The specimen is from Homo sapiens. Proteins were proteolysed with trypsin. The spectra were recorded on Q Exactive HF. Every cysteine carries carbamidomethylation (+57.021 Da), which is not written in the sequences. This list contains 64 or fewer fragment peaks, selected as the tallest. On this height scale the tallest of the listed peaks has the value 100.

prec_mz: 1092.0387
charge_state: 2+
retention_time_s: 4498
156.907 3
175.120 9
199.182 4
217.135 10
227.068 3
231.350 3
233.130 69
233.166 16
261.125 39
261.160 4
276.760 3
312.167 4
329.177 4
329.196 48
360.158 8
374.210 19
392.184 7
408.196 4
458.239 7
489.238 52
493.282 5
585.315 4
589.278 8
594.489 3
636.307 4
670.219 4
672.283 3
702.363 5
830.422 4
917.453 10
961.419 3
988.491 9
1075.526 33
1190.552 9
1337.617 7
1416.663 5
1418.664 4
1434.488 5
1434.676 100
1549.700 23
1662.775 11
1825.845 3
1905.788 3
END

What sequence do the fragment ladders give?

The 2+ precursor at m/z 1092.0387 corresponds to a neutral mass of 2182.063 Da.

y series, read from the C-terminus, starting from water plus a proton (19.018):
y1 175.120: +156.102 = R
y3 329.196: +154.076 = a gap, perhaps G + P
y4 458.239: +129.043 = E
y5 589.278: +131.039 = M
y6 702.363: +113.085 = L/I
y7 830.422: +128.059 = Q
y8 917.453: +87.031 = S
y9 988.491: +71.038 = A
y10 1075.526: +87.035 = S
y11 1190.552: +115.026 = D
y12 1337.617: +147.065 = F
y13 1434.676: +97.059 = P
y14 1549.700: +115.024 = D
y15 1662.775: +113.075 = L/I
y16 1825.845: +163.070 = Y
Difference between MH+ and the last y ion: 357.23 = unidentified residues

Combined: [357.23]YLDPFDSASQLME[154.076]R. These steps give only the mass of each gap. Mass does not tell L from I, so L stands for either.

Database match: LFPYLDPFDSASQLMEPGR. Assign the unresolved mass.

The gap of 357.23 is LFP, calculated 357.205.
The gap of 154.076 is PG, calculated 154.074.
The peptide's calculated mass is 2182.040 Da.

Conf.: secure, 99%
Assignments:
m/z 175.120: y1
m/z 233.130: int PY-CO
m/z 233.166: a2
m/z 261.125: int PY
m/z 261.160: b2
m/z 312.167: y3-NH3
m/z 329.196: y3
m/z 360.158: int DPF
m/z 374.210: int PYL
m/z 392.184: int YLD
m/z 408.196: int FPY
m/z 458.239: y4
m/z 489.238: int PYLD
m/z 589.278: y5
m/z 702.363: y6
m/z 830.422: y7
m/z 917.453: y8
m/z 988.491: y9
m/z 1075.526: y10
m/z 1190.552: y11
m/z 1337.617: y12
m/z 1416.663: y13-H2O
m/z 1434.676: y13
m/z 1549.700: y14
m/z 1662.775: y15
m/z 1825.845: y16